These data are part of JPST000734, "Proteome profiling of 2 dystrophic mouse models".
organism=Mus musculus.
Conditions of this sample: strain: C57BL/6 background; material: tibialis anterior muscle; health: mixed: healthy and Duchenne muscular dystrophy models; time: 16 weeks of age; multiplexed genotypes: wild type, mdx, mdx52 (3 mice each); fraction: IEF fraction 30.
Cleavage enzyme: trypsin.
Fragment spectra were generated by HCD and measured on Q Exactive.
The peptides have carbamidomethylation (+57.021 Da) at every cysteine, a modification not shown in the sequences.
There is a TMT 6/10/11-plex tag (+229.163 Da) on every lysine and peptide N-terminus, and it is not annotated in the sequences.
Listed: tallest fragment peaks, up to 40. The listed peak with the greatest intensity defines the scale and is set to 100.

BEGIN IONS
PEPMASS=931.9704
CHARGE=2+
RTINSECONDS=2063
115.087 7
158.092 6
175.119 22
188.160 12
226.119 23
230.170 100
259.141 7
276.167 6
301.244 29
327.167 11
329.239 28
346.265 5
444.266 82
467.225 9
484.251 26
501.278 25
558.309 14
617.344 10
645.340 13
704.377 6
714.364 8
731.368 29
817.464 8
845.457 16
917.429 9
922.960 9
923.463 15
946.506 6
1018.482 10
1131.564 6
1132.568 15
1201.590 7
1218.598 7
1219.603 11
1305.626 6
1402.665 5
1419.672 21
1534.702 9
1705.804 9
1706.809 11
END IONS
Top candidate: VDNSSLTGESE[+14.0157]PQTR (confidence 0.90)
Modified residues: methylation on E11 | Molecular formula: C73[13C]4H128N21[15N]O31 | Precursor mass error: +2.3 ppm | Cleavages seen: 12 of 14 | Neutral mass: 1861.926 Da | Order not shown by the fragments: G8-E9, P12-Q13
Annotated peaks: 230.170 cleaved tag; 444.266 b2; 301.244 a1; 731.368 y6; 329.239 b1; 484.251 y4-NH3; 501.278 y4; 226.119 internal-PQ; 175.119 y1; 1419.672 y13; 845.457 b6; 923.463 precursor-NH3²⁺; 1132.568 b9; 558.309 b3; 645.340 b4; 327.167 internal-PQT; 1219.603 b10; 617.344 a4; 1018.482 y9; 917.429 y8; 1534.702 y14; 922.960 precursor-H2O²⁺; 817.464 a6; 714.364 b5-H2O; 1218.598 y11; 1201.590 b10-H2O; 259.141 y2-NH3; 276.167 y2; 1305.626 y12; 946.506 b7; 158.092 y1-NH3; 1131.564 y10